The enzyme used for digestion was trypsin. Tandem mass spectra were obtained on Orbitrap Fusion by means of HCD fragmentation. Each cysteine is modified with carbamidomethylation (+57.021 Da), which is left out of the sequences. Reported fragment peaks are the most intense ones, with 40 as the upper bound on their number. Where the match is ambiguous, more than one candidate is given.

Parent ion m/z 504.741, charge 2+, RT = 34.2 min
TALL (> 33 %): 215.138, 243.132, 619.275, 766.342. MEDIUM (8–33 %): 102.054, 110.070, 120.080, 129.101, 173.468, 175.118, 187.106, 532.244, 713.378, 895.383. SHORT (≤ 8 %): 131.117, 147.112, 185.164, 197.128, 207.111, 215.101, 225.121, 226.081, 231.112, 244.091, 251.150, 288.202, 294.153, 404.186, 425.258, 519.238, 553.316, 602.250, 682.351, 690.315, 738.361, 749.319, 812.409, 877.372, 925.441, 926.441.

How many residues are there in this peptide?
Length: 8 residues.

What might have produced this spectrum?
LEFSQNDR
Match confidence: 99%

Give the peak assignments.
y6 (766.342); a2 (215.138); y5 (619.275); b2 (243.132); y1 (175.118); y7 (895.383); F immonium (120.080); y4 (532.244); E immonium (102.054); y3 (404.186); y7-H2O (877.372); y6-NH3 (749.319); y5-NH3 (602.250); b2-H2O (225.121)

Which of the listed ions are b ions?
b2.

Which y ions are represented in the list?
y1, y3, y4, y5, y6 and y7.

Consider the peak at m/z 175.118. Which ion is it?
At m/z 175.118 the ion is y1, which denotes the last residue (R), charge 1+.